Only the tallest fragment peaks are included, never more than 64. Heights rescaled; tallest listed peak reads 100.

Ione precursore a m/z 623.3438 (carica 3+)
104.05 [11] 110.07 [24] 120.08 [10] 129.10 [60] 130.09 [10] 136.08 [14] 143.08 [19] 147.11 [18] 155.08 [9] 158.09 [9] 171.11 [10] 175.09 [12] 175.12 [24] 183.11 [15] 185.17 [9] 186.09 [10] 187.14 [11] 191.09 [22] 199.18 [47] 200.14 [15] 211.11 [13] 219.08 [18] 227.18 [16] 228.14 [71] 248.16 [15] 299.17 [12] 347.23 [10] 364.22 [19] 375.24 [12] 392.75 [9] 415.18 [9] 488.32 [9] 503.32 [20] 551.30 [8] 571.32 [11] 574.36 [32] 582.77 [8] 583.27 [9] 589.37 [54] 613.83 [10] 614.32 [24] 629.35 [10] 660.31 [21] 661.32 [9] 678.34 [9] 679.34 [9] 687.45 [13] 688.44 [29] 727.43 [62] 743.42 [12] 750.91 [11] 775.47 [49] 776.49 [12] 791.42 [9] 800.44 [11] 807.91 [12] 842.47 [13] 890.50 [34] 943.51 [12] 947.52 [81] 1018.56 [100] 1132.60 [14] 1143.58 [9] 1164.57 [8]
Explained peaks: 147.11: y1+, 187.14: y3++, 727.43: y7+, 364.22: y7++, 842.47: y8+, 943.51: y9+, 571.32: y11++, 129.10: y1-H2O+, 130.09: y1-NH3+
Putative peptide: IKELGGEPTTDPEGAIIK (confidence 90%)
Modified residues: none
Error: +8.4 ppm
Matched intensity: 17%
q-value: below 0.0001
Protein match: Bacterioferritin (bfr, Q72C87)
Position in protein: 69-86
Species: Nitratidesulfovibrio vulgaris
Observed mass: 1867.010 Da
Likely interfering peptide: LNAGDSVTLTVR, charge 2, m/z 623.35; its peaks: 175.12: y1+, 228.14: b2+, 299.17: b3+, 375.24: y3+, 488.32: y4+, 589.37: y5+, 775.47: y7+, 890.50: y8+, 947.52: y9+, 1018.56: y10+, 1132.60: y11+

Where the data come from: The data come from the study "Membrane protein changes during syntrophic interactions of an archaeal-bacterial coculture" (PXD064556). The study covers Nitratidesulfovibrio vulgaris str. Hildenborough and Methanococcus maripaludis S2. Sample details: material: whole cells; medium: CCMA medium, anaerobic, 37 °C; time: stationary phase. Proteins were cut into peptides with trypsin. Fragmentation was carried out by HCD, with Orbitrap Exploris 480 as the instrument.